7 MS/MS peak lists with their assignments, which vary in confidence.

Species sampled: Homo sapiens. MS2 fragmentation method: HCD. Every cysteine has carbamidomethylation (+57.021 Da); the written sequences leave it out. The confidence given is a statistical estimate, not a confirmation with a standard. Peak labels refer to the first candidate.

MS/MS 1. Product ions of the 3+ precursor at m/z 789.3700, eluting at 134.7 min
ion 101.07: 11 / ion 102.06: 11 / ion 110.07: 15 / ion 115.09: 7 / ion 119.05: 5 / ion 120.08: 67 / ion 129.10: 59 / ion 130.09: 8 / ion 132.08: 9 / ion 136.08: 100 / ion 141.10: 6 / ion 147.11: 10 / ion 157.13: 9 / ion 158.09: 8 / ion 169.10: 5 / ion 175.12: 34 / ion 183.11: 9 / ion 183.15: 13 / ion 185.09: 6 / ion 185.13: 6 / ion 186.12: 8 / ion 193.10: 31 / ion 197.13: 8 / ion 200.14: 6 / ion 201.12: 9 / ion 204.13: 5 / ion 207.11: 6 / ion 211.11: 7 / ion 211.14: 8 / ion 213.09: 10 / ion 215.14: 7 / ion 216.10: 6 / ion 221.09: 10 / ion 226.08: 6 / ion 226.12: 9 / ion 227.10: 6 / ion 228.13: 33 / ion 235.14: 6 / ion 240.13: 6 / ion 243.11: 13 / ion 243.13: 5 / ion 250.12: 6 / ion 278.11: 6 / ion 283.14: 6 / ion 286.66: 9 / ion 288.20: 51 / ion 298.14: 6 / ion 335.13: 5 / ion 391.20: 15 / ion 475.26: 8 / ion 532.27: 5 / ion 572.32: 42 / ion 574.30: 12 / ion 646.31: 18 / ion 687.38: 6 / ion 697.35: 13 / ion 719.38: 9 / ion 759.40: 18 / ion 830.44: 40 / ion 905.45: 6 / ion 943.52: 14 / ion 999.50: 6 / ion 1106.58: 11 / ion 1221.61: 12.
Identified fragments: 102.06 imm(E); 120.08 imm(F); 136.08 imm(Y); 157.13 int IA-CO; 158.09 y1-NH3; 175.12 y1; 185.13 int IA; 186.12 int GK; 193.10 a2; 200.14 int LN-CO; 221.09 b2; 228.13 int LN; 250.12 int YN-CO; 278.11 int YN; 288.20 y2; 335.13 b3; 532.27 y4; 646.31 y5; 759.40 y6; 830.44 y7; 943.52 y8; 1106.58 y9; 1221.61 y10
Ranking: {"GYNQ[Deamidated]FAYDGKDYIALNEDLR": "80%", "GYN[Deamidated]QFAYDGKDYIALNEDLR": "15%", "GYNQFAYDGKDYIALNEDLR as its M+1 isotope": "5%"}

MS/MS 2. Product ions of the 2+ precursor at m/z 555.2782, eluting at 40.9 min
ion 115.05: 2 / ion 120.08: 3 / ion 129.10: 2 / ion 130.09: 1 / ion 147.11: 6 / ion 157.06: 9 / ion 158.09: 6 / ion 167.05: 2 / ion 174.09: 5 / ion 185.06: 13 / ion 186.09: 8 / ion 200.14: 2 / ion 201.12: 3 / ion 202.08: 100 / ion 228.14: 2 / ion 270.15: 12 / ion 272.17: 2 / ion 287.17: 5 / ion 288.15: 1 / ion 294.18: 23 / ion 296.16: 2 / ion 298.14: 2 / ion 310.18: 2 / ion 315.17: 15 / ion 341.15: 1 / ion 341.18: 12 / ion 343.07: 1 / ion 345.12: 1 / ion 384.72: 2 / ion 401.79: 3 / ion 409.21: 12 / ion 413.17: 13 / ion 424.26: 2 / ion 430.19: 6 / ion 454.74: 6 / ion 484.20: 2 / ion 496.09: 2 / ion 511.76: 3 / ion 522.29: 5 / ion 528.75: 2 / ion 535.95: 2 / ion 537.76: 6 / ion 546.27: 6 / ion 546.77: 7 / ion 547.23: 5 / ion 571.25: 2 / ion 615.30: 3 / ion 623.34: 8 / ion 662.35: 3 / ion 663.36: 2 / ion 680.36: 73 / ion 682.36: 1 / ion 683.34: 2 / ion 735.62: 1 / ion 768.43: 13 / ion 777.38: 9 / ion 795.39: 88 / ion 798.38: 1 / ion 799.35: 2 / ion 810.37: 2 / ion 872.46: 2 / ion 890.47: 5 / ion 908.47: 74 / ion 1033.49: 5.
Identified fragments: 120.08 imm(F); 129.10 y1-H2O; 130.09 y1-NH3; 147.11 y1; 174.09 a2; 185.06 b2-NH3; 200.14 int NL-CO; 202.08 b2; 228.14 int NL; 287.17 a3; 294.18 y2; 298.14 b3-NH3; 315.17 b3; 409.21 y3; 413.17 b4-NH3; 430.19 b4; 454.74 y8^2+; 511.76 y9^2+; 522.29 y4; 546.27 prec-H2O^2+; 546.77 prec-NH3^2+; 623.34 y5; 662.35 y6-H2O; 680.36 y6; 683.34 b7-H2O; 777.38 y7-H2O; 795.39 y7; 799.35 b8-NH3; 890.47 y8-H2O; 908.47 y8
Ranking: {"SNLDGTLDFK": "99%"}
PTMs: none | Precursor mass error: +1.6 ppm | Residues the ladder does not order: none

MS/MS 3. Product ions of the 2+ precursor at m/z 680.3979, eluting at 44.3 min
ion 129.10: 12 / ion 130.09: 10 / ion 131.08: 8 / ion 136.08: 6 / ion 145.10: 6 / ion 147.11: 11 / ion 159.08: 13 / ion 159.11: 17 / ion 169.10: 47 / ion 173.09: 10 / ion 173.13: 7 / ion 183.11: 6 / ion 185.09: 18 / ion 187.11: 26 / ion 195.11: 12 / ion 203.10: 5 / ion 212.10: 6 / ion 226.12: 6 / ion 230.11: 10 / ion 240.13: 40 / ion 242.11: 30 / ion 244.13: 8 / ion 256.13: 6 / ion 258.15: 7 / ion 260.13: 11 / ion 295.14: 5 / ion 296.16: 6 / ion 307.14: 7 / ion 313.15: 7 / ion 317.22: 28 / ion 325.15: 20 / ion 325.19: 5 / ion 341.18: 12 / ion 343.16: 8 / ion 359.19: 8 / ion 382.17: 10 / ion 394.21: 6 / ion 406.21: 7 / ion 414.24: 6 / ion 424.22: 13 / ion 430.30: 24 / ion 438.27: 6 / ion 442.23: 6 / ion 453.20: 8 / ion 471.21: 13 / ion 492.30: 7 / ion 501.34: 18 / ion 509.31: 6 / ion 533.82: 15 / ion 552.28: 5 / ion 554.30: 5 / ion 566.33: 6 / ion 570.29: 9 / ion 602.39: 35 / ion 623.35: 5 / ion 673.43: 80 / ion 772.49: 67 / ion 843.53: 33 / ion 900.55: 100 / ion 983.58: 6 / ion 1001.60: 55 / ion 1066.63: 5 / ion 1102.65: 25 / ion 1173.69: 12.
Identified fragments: 129.10 y1-H2O; 130.09 y1-NH3; 131.08 int SA-CO; 145.10 int AT-CO; 147.11 y1; 159.08 int SA; 159.11 a2; 169.10 b2-H2O; 173.09 int AT; 185.09 int TT-H2O; 187.11 b2; 203.10 int TT; 212.10 int TGA-H2O; 226.12 int ATA-H2O; 230.11 int TGA; 240.13 b3-H2O; 242.11 int SAT-H2O; 244.13 int ATA; 258.15 b3; 260.13 int SAT; 317.22 y3; 341.18 b4-H2O; 359.19 b4; 430.30 y4; 442.23 b5-H2O; 492.30 y11-H2O^2+; 501.34 y5; 570.29 b7-H2O; 602.39 y6; 673.43 y7; 772.49 y8; 843.53 y9; 900.55 y10; 983.58 y11-H2O; 1001.60 y11; 1102.65 y12; 1173.69 y13
Ranking: {"VSATTGAVATALGLK": "99%"}
PTMs: none | Precursor mass error: +3.2 ppm | Residues the ladder does not order: V1-S2, G13-L14

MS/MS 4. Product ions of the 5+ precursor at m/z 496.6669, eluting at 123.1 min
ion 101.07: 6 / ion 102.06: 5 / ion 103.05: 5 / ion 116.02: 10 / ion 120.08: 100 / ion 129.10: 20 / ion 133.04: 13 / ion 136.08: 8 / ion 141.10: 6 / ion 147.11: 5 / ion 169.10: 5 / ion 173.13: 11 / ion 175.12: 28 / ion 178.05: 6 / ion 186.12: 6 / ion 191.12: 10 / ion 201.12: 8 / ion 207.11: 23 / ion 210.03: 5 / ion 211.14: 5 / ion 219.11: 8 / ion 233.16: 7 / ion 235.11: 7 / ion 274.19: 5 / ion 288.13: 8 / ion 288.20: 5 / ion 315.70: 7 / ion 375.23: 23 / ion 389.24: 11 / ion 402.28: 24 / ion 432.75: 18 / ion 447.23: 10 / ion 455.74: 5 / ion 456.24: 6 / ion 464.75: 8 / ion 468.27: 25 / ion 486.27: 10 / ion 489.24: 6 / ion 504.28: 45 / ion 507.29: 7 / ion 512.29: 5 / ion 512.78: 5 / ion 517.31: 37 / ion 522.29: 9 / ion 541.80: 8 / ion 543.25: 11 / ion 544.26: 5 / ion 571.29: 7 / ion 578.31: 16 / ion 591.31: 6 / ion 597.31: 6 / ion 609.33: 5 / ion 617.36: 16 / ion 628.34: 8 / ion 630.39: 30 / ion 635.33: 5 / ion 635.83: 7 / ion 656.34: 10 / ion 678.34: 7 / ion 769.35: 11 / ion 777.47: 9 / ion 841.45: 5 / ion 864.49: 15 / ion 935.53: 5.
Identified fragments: 101.07 imm(Q); 102.06 imm(E); 120.08 imm(F); 175.12 y1; 191.12 int FA-CO; 207.11 int SF-CO; 219.11 int FA; 235.11 int SF; 274.19 y2; 315.70 y5^2+; 389.24 y6^2+; 402.28 y3; 432.75 y7^2+; 468.27 y8^2+; 517.31 y4; 541.80 y9^2+; 630.39 y5; 777.47 y6; 864.49 y7; 935.53 y8
Ranking: {"[Acetyl]-EREQIMVLNNKFASFIDKVR": "85%", "EREQIMVLNNK[Acetyl]FASFIDKVR": "5%"}
Localization is not certain.
PTMs: acetylation on the N-terminus | Precursor mass error: -2.9 ppm | Residues the ladder does not order: E1-K11

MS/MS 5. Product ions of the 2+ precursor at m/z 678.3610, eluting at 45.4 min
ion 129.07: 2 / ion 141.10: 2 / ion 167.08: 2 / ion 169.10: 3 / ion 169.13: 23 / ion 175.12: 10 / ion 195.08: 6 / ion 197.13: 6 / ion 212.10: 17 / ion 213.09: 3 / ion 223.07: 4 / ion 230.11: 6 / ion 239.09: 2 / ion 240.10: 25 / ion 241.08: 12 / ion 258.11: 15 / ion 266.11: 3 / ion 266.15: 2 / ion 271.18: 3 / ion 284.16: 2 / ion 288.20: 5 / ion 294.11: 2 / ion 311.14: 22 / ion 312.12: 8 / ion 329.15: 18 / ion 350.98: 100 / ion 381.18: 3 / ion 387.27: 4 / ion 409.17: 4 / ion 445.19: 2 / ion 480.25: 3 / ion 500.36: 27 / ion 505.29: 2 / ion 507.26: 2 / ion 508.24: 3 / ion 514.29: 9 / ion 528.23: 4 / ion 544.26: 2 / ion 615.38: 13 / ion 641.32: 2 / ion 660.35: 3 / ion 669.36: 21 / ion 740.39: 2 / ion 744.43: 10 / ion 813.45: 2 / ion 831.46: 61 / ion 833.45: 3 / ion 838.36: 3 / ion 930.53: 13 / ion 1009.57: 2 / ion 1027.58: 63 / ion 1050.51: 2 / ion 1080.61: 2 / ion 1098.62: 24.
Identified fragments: 141.10 int AP-CO; 169.10 int AP; 169.13 int PV-CO; 175.12 y1; 197.13 int PV; 230.11 a2; 240.10 b2-H2O; 241.08 b2-NH3; 258.11 b2; 266.15 int PVS-H2O; 271.18 y2-NH3; 284.16 int PVS; 288.20 y2; 311.14 b3-H2O; 312.12 b3-NH3; 329.15 b3; 387.27 y3; 409.17 b4-NH3; 445.19 int SEDL; 500.36 y4; 505.29 y9-H2O^2+; 507.26 b5-H2O; 508.24 b5-NH3; 514.29 y9^2+; 528.23 int PVSED; 615.38 y5; 669.36 prec-H2O^2+; 744.43 y6; 813.45 y7-H2O; 831.46 y7; 838.36 b8-H2O; 930.53 y8; 1009.57 y9-H2O; 1027.58 y9; 1050.51 b10-H2O; 1080.61 y10-H2O; 1098.62 y10
Ranking: {"QEAPVSEDLVIR": "99%"}
PTMs: none | Precursor mass error: -1.3 ppm | Residues the ladder does not order: Q1-E2

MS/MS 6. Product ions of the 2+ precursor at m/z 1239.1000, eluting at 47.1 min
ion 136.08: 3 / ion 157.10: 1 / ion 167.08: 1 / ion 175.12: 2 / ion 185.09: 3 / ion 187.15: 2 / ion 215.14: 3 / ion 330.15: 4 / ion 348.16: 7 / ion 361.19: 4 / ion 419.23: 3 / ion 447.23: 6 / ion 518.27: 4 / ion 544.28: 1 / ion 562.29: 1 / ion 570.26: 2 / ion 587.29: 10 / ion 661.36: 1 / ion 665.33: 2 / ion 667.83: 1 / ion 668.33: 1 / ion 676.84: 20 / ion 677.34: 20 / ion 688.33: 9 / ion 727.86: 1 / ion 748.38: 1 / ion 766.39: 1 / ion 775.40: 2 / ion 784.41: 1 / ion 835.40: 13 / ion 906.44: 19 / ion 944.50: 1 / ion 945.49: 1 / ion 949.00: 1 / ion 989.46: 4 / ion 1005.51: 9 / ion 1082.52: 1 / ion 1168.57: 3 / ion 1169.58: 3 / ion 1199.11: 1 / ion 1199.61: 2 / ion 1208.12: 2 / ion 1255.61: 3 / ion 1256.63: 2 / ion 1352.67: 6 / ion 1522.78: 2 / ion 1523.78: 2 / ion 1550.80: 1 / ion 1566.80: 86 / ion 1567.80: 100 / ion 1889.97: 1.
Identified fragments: 136.08 imm(Y); 157.10 int PS-CO; 167.08 int PS-H2O; 175.12 y1; 185.09 int PS; 187.15 int IT-CO; 215.14 int IT; 330.15 int PSY-H2O; 348.16 int PSY; 361.19 y3; 419.23 int VAFT; 447.23 int PSYV; 518.27 int PSYVA; 570.26 y5-NH3; 587.29 y5; 665.33 int PSYVAF; 667.83 y12-H2O^2+; 668.33 y12-H2O^2+ iso1; 676.84 y12^2+; 677.34 y12^2+ iso1; 688.33 y6; 727.86 b13-H2O^2+; 835.40 y7; 906.44 y8; 1005.51 y9; 1168.57 y10; 1169.58 y10 iso1; 1255.61 y11; 1352.67 y12; 1566.80 y14; 1567.80 y14 iso1
Ranking: {"[Acetyl]-IANDQGNRITPSYVAFTPEGER": "90%"}
PTMs: acetylation on the N-terminus | Precursor mass error: -5.2 ppm | Residues the ladder does not order: I1-R8, I9-T10, P18-E19, G20-E21

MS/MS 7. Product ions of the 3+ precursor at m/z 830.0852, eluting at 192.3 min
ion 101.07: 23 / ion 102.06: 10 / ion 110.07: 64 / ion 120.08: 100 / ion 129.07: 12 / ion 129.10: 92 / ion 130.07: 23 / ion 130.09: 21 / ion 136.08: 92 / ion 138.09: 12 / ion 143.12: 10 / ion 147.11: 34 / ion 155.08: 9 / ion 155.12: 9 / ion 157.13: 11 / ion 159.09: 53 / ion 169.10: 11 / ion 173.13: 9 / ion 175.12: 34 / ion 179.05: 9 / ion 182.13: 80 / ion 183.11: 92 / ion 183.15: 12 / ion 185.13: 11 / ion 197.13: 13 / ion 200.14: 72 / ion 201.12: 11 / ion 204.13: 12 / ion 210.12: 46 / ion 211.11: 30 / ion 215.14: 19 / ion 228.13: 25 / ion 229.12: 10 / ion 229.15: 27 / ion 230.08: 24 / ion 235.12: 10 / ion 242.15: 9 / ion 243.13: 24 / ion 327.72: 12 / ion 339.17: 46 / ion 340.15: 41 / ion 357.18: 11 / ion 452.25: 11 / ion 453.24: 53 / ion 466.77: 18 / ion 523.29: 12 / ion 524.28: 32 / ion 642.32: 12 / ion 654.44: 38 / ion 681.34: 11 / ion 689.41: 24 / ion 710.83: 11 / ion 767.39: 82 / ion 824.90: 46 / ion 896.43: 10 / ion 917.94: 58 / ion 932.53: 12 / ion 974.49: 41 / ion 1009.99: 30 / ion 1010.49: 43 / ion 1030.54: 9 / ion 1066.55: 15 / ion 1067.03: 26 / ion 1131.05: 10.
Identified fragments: 101.07 a1; 102.06 imm(E); 129.07 int AG; 136.08 imm(Y); 157.13 int LA-CO; 159.09 imm(W); 185.13 int LA; 200.14 a2; 201.12 int VE-CO; 210.12 b2-H2O; 211.11 b2-NH3; 215.14 int EL-CO; 228.13 b2; 229.12 int VE; 229.15 y2; 243.13 int EL; 327.72 y5^2+; 339.17 b3-H2O; 340.15 b3-NH3; 357.18 b3; 452.25 b4-H2O; 453.24 b4-NH3; 466.77 y7^2+; 523.29 b5-H2O; 524.28 y8^2+; 654.44 y5; 681.34 y11^2+; 767.39 y13^2+; 824.90 y14^2+; 917.94 y15^2+; 932.53 y7; 974.49 y16^2+; 1009.99 y17^2+; 1010.49 y17^2+ iso1; 1030.54 y8-NH3; 1066.55 y18^2+; 1131.05 y19^2+
Ranking: {"QVELALWDTAGQEDYDRLRPL": "99%"}
PTMs: none | Precursor mass error: -2.3 ppm | Residues the ladder does not order: Q1-V2, T9-A10, G11-E13, Y15-D16, R17-R19, P20-L21